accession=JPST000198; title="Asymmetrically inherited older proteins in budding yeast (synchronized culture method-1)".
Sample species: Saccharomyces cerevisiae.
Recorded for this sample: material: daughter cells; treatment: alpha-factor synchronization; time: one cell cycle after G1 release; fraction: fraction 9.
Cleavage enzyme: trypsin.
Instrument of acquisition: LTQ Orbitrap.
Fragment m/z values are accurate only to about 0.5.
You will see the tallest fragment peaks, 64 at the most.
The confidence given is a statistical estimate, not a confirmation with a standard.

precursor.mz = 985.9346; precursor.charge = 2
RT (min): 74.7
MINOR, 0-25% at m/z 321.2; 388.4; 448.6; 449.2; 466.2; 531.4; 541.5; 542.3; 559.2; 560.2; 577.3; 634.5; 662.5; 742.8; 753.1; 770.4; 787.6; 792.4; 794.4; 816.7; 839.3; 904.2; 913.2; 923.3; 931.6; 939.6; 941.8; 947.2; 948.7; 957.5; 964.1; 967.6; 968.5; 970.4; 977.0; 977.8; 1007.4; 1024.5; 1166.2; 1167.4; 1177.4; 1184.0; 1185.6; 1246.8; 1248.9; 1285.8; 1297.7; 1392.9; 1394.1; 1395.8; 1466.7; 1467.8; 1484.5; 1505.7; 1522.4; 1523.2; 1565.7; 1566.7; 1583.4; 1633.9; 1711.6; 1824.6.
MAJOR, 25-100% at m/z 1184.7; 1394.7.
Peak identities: y3 (388.4), y5 (634.5), y6 (794.4), y7 (923.3), y8 (1024.5), y9 (1184.7), y11 (1394.7), b2 (321.2), b3 (449.2), b4 (577.3), b6 (787.6), b7 (947.2), b9 (1177.4), b11 (1484.5), b12 (1583.4), b13 (1711.6), b14 (1824.6), y8-NH3 (1007.4), y12-NH3 (1505.7), b4-H2O (559.2), b4-NH3 (560.2), b6-NH3 (770.4), b11-H2O (1466.7), b12-H2O (1565.7), b12-NH3 (1566.7), p-H2O++ (977.0), y9 isotope (1185.6), y11 isotope (1395.8), b11-H2O isotope (1467.8)
Possible peptides:
1. C[Carbamidomethyl]C[Carbamidomethyl]QQPIC[Carbamidomethyl]TEC[Carbamidomethyl]FVQIK (high)
Molecular formula: C81H131N23O26S4
Calculated monoisotopic mass: 1969.8518 Da
Matched intensity: 71%
Cleavages seen: 12 of 14
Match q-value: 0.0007
Protein match: Protein SIP5 (SIP5, P40210)
Organism: Saccharomyces cerevisiae
Precursor neutral mass: 1969.855 Da
Order not shown by the fragments: P5-I6